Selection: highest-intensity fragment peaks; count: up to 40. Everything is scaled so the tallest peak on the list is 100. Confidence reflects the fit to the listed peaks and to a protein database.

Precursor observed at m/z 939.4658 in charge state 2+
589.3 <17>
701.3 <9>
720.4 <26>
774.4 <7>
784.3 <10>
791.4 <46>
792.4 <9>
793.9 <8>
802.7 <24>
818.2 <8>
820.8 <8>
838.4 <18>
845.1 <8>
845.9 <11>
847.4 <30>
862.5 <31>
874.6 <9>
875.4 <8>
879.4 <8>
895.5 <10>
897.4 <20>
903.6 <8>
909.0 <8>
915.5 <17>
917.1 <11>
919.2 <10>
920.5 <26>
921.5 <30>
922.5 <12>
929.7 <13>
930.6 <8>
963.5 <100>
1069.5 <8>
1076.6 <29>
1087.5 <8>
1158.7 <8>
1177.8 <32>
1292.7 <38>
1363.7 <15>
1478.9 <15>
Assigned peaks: y5 at 589.3, y6 at 720.4, y7 at 791.4, y8 at 862.5, y9 at 963.5, y10 at 1076.6, y11 at 1177.8, y12 at 1292.7, y13 at 1363.7, y17^2 at 847.4, b8 at 701.3, b10 at 915.5, b12 at 1087.5, b13 at 1158.7, y17-H2O^2 at 838.4, b9-H2O at 784.3, b10-H2O at 897.4, b12-H2O at 1069.5, y7 iso1 at 792.4
Candidates, best first:
#1 ALAGSDADTITAAMEALEK (confidence 0.99)
Modified residues: none; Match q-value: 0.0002; Protein match: Chaperone protein HscA homolog (hscA, A0A1E7YJM3); Protein positions: 575-593; Organism: Acidithiobacillus caldus; Neutral mass: 1876.917 Da; Stretches of unproven order: A1-L2, A3-D6, E15-K19

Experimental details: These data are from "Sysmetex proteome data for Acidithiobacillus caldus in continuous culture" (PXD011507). Sample origin: Acidithiobacillus caldus. The sample: strain: DSM 8584; genome: GCF_000175575.2; setting: axenic continuous culture, 38 °C; medium: Mackintosh basal salt medium with 5 mM potassium tetrathionate, pH 2.0. Proteins were proteolysed with trypsin. Instrument and fragmentation method: LTQ Orbitrap Elite, CID. Fragment masses are of low resolution, good to about 0.5 m/z.